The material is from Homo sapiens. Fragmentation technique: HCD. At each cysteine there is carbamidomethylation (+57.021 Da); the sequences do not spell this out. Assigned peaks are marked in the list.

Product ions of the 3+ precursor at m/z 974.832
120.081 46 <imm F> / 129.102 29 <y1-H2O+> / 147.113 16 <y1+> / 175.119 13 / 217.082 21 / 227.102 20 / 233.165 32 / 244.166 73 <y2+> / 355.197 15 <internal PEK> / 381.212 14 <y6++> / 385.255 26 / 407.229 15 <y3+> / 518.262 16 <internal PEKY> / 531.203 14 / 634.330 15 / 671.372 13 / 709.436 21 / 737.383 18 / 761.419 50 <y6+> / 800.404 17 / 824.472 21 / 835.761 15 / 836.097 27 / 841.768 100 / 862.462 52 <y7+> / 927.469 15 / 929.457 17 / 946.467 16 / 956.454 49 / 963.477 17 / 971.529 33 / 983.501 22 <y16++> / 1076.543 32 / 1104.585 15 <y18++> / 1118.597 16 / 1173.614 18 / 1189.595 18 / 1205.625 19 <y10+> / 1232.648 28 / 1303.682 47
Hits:
#1 GDVKTDVNKIEEFLEETLTPEKYPK 0.90
Modified residues: none; Intensity explained: 36%; Bonds covered: 8 of 24; Protein match: Chloride intracellular channel protein 5 (CLIC5, Q9NZA1); Protein's organism: Homo sapiens